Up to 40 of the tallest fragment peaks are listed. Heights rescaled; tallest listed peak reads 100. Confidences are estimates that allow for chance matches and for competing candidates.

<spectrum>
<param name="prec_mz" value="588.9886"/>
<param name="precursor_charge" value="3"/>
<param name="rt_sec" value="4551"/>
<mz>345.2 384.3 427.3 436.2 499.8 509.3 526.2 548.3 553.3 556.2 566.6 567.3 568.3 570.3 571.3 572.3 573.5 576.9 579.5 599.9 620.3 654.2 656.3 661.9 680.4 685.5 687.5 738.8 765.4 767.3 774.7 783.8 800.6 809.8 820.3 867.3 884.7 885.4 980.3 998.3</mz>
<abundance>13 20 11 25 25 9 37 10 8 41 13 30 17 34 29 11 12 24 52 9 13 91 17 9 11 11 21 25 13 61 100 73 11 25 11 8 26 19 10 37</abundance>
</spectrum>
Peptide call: VVLDVGSGTGILSMFAAK [0.99]
Modified residues: none
Elemental formula: C79H133N19O24S
Share of listed intensity explained: 61%
Order not shown by the fragments: L3-D4, G6-S7, G8-I11
Labelled peaks:
774.7 b16^2
654.2 y6
783.8 y16^2
767.3 y7
556.2 b12^2
526.2 b5
567.3 y5
738.8 b15^2
499.8 b11^2
809.8 b17^2
436.2 y4
384.3 y7^2
656.3 b14-H2O^2
620.3 y13^2
765.4 b16-H2O^2
427.3 b4
548.3 y11^2
599.9 b13^2

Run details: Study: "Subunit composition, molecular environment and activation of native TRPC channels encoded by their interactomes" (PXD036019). The study's record names Mus musculus and Rattus norvegicus. Protease for the digest: trypsin. The spectra were recorded with CID fragmentation. Low-resolution MS/MS; allow 0.5 m/z on fragment masses.